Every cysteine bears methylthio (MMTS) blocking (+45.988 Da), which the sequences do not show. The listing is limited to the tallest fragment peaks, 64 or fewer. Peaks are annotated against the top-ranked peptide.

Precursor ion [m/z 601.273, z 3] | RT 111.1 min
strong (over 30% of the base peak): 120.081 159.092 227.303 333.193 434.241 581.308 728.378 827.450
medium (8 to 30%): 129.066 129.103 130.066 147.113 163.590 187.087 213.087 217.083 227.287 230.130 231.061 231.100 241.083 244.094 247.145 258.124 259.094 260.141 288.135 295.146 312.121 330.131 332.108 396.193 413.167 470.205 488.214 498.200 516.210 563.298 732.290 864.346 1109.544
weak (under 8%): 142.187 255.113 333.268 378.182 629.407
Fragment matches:
ion	m/z
y1	147.113
y2	333.193
y3	434.241
y4	581.308
y5	728.378
y6	827.450
b2	259.094
b3	330.131
b4	516.210
b6	732.290
y1-H2O	129.103
y4-H2O	563.298
b2-H2O	241.083
b3-H2O	312.121
b4-H2O	498.200
a2	231.100
a4	488.214
TD internal	217.083
AW-CO internal	230.130
DD internal	231.061
DQ internal	244.094
VF internal	247.145
AW internal	258.124
WT-CO internal	260.141
WT internal	288.135
FF internal	295.146
TDD internal	332.108
FFT-H2O internal	378.182
FFT internal	396.193
F immonium	120.081
W immonium	159.092
Best hit: EEAWTDDQVFFTWK
Conf.: near certain, 99%
Chemical formula: C85H112N18O26 | Monoisotopic mass: 1800.7995 Da | Share of listed intensity explained: 77% | Cleavages seen: 10 of 13 | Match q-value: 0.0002

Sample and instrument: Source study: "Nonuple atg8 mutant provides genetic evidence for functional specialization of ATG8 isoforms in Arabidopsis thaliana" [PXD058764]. The sample is from Arabidopsis thaliana. Sample details: strain: Col-0; material: seedlings, 7-day-old; extract: streptavidin pull-down of biotinylated proteins, on-bead trypsin digest. Enzyme used for proteolysis: trypsin. The fragmentation method was HCD, and the measurements were made on Orbitrap Exploris 480.